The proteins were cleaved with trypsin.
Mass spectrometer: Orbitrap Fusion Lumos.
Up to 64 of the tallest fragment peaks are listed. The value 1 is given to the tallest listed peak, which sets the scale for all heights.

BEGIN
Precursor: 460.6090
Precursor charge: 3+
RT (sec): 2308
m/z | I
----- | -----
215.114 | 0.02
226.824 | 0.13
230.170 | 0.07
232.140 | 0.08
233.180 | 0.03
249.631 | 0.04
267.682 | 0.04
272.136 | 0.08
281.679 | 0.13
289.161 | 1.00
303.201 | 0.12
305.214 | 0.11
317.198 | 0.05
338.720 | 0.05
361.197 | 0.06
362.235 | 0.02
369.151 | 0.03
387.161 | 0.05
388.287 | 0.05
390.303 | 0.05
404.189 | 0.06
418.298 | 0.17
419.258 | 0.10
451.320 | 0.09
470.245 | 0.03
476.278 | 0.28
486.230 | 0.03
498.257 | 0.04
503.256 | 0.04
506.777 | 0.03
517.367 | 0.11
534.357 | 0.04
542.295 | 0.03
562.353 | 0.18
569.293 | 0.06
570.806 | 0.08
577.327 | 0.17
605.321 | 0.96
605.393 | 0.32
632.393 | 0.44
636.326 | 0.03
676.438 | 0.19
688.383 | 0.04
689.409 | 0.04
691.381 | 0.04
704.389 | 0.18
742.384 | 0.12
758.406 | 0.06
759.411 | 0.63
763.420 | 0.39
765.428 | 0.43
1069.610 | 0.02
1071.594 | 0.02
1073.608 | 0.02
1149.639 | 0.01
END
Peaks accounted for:
y1 451.32
y2 534.36
y2(2+) 267.68
y3 605.39
y3(2+) 303.20
y4(2+) 338.72
b1 419.26
b2 476.28
b3 605.32
b4 704.39
b5-NH3 758.41
a3 577.33
cleaved tag 305.21
Ranked matches:
  (+304.21)-NGEVAAT(-18.01)K(+304.21)	90%
PTMs: a TMTpro tag on the N-terminus, dehydration on T7 and a TMTpro tag on K8
Cleavages seen: 7 of 7
Order not shown by the fragments: none